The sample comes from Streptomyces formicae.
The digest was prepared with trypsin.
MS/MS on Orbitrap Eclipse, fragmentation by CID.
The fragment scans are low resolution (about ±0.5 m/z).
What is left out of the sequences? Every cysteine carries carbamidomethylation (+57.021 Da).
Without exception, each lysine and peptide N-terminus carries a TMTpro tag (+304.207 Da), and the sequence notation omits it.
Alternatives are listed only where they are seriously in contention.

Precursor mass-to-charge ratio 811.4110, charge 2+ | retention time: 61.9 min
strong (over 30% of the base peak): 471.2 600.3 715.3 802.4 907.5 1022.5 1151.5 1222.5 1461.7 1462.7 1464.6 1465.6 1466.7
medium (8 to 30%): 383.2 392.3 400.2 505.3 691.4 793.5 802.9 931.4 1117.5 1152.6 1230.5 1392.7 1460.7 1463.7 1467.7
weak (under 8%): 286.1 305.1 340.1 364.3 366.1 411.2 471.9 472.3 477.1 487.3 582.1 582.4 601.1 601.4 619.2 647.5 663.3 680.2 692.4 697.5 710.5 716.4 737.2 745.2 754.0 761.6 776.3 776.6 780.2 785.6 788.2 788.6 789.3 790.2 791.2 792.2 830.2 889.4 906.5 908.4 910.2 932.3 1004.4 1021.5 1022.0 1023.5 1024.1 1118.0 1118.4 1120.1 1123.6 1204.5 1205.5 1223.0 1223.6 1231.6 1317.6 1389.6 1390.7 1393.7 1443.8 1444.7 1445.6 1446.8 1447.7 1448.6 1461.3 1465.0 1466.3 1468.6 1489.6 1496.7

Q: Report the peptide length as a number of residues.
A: It has 11 residues.

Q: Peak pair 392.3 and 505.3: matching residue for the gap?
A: Taking the difference yields 113.0, in agreement with leucine or isoleucine (L/I), residue mass 113.1.

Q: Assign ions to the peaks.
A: {"364.3": "a1", "383.2": "y3-NH3", "392.3": "b1", "400.2": "y3", "471.2": "y4", "487.3": "b2-H2O", "505.3": "b2", "600.3": "y5", "663.3": "a3", "691.4": "b3", "692.4": "b3 M+1", "715.3": "y6", "716.4": "y6 M+1", "802.4": "precursor-H2O(2+)", "889.4": "b5-H2O", "907.5": "b5", "908.4": "b5 M+1", "931.4": "y8", "932.3": "y8 M+1", "1004.4": "b6-H2O", "1022.5": "b6", "1023.5": "b6 M+1", "1117.5": "y9", "1123.6": "a7", "1151.5": "b7", "1152.6": "b7 M+1", "1204.5": "b8-H2O", "1222.5": "b8", "1230.5": "y10", "1231.6": "y10 M+1", "1447.7": "b10", "1448.6": "b10 M+1"}

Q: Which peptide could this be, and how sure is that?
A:
1) SLWTDDEAPQR (prob. 0.99)